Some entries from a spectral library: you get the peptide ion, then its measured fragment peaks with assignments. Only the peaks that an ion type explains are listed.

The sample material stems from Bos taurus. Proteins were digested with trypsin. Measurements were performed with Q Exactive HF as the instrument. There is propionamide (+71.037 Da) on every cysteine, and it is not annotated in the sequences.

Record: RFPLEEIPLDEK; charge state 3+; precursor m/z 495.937
120.081: 351 immonium F
129.102: 234 y1-18
147.113: 245 y1
276.154: 140 y2
301.163: 179 y5^2
304.175: 127 b2
326.171: 431 int. PLD
391.178: 162 y3
455.212: 180 int. PLDE
514.312: 282 b4
583.302: 105 y5-18
601.317: 999 y5
643.357: 319 b5
744.398: 144 a6
772.398: 927 b6
Probability: 99%

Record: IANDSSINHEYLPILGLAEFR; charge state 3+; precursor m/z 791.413
171.113: 19 int. LG
175.119: 95 y1
183.149: 442 int. LP-28
185.128: 219 b2
211.144: 274 int. LP
230.077: 39 int. ND
252.108: 23 int. NH
299.171: 38 b3
301.114: 33 int. AND
305.159: 28 y2-17
322.187: 229 y2
324.229: 94 int. LPI
381.149: 25 int. NHE
381.247: 42 int. PILG
414.198: 41 b4
451.230: 67 y3
505.239: 19 y4-17
508.300: 186 y9^2
522.268: 182 y4
541.251: 61 b10^2
544.211: 42 int. NHEY
614.268: 21 b11-17^2
622.783: 45 b11^2
635.352: 150 y5
670.805: 19 b12-17^2
675.342: 23 y6-17
679.325: 24 b12^2
679.821: 25 b12^2 13C
692.372: 948 y6
719.333: 21 b13-17^2
727.850: 73 b13^2
779.421: 24 y13^2
784.386: 22 b14^2
788.423: 22 y7-17
805.456: 771 y7
836.442: 22 y14^2
918.540: 162 y8
952.445: 45 b9
971.506: 22 y17-17^2
980.019: 74 y17^2
998.562: 24 y9-17
1015.593: 999 y9
1037.529: 35 y18^2
1038.037: 64 y18^2 13C
1064.473: 23 b10-17
1081.489: 124 b10
1086.048: 66 y19-17^2
1094.557: 182 y19^2
1121.557: 34 y20-17^2
1128.682: 89 y10
1130.081: 116 y20^2
1226.538: 23 b11-18
1227.523: 63 b11-17
1244.554: 370 b11
1291.742: 110 y11
1329.644: 56 a12
1339.619: 33 b12-18
1357.635: 423 b12
1420.788: 67 y12
1557.834: 34 y13
1567.759: 28 b14
1671.877: 28 y14
Probability: 99%

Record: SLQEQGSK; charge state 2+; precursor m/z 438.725
84.045: 83 immonium E-18
84.081: 253 immonium K-17
86.097: 275 immonium L/I
101.071: 176 immonium Q
102.055: 52 immonium E
129.103: 217 y1-18
130.087: 61 y1-17
147.113: 152 y1
173.128: 999 a2
201.123: 171 b2
258.109: 24 int. QE
291.166: 55 y3
329.661: 83 y6-18^2
402.197: 50 y4-17
419.222: 60 y4
530.254: 33 y5-18
548.266: 110 y5
659.297: 132 y6-17
676.318: 175 y6
Probability: 99%